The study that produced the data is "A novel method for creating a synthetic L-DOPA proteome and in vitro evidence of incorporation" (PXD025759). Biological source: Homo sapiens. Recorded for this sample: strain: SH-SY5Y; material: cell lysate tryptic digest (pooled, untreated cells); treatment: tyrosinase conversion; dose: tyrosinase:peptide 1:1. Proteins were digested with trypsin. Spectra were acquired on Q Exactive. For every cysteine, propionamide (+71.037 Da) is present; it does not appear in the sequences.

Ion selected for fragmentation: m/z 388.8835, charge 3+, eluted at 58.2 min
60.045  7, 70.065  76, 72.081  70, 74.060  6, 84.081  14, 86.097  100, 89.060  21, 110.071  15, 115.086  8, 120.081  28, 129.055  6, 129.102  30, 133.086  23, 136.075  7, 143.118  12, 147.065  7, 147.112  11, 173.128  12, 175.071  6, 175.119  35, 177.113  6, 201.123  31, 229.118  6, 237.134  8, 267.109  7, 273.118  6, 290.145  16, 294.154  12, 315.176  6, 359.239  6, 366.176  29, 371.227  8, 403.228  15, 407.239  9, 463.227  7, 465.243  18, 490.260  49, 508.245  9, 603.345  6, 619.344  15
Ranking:
  VEHVPLSLDR [almost certain]
Mods: none
Calculated mass: 1163.6299 Da
Share of listed intensity explained: 66%
Cleavages seen: 8 of 9
Protein's organism: Homo sapiens
Termini: one end was not made by the enzyme
Peak identities: 60.045 (immonium S); 70.065 (immonium P); 72.081 (immonium V); 86.097 (immonium L/I); 110.071 (immonium H); 175.119 (y1); 201.123 (a2); 229.118 (b2); 237.134 (internal-HV); 267.109 (internal-EH); 273.118 (y2-NH3); 290.145 (y2); 366.176 (b3); 403.228 (y3); 463.227 (internal-EHVP); 465.243 (b4); 490.260 (y4); 603.345 (y5)